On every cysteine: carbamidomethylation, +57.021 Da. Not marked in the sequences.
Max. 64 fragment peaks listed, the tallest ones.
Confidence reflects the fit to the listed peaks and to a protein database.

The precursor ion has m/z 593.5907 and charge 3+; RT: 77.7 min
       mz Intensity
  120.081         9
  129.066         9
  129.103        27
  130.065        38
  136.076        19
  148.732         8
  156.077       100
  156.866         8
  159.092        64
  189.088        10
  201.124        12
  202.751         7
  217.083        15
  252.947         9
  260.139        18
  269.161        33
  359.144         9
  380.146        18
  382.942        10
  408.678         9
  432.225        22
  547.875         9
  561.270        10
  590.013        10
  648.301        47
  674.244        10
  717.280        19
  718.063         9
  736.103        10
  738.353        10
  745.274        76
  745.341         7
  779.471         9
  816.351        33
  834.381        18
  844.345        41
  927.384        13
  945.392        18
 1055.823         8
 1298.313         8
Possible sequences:
  DDDRDGAVTWSEYLH, probability 0.99
Calculated mass: 1777.7544 Da; Precursor mass error: -2.3 ppm; Share of listed intensity explained: 72%; Backbone bonds with an ion: 9 of 14; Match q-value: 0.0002; From protein: Reticulocalbin-3 (LOC113501104, A0A7E5WB83); Protein positions: 131-145; Protein's organism: Trichoplusia ni; Order not shown by the fragments: D1-G6
Peak annotations:
* 129.066 = internal GA
* 136.076 = immonium Y
* 156.077 = y1
* 159.092 = immonium W
* 189.088 = internal SE-28
* 201.124 = internal VT
* 217.083 = internal SE
* 269.161 = y2
* 380.146 = internal SEY
* 432.225 = y3
* 561.270 = y4
* 648.301 = y5
* 674.244 = b6
* 717.280 = a7
* 745.274 = b7
* 816.351 = a8
* 834.381 = y6
* 844.345 = b8
* 927.384 = b9-18
* 945.392 = b9

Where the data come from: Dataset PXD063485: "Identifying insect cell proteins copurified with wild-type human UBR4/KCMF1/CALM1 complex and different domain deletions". Source species: Trichoplusia ni. Sample details: strain: High Five cells; material: purified recombinant human UBR4/KCMF1/CALM1 complex with copurified insect proteins; extract: HisTrap affinity and size-exclusion purification. Protease: Asp-N. Note that the data were acquired on Orbitrap Exploris 480 with HCD fragmentation.